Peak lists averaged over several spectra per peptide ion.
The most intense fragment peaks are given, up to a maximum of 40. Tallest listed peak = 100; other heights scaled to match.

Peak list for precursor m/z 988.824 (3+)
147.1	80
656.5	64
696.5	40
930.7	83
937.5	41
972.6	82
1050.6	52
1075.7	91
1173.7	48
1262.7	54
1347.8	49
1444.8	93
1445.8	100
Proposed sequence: LLHNQPGVLSMANSGPGTN[Deamidated]GSQ[Deamidated]FFITFK 0.20; LLHNQPGVLSMAN[Deamidated]SGPGTN[Deamidated]GSQFFITFK 0.15; LLHN[Deamidated]QPGVLSMANSGPGTN[Deamidated]GSQFFITFK 0.05; LLHNQPGVLSMAN[Deamidated]SGPGTNGSQ[Deamidated]FFITFK 0.05
Peak annotations, assuming the first: y1 (147.1), b9 (972.6), y9 (1075.7), b11-NH3 or y10-NH3 (1173.7), a13 (1347.8), b14-H2O (1444.8), y13 (1445.8)

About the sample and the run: The biological material was derived from Zea mays. Fragmentation used: HCD. Fragments were measured at unit resolution, so match them within 0.5 m/z.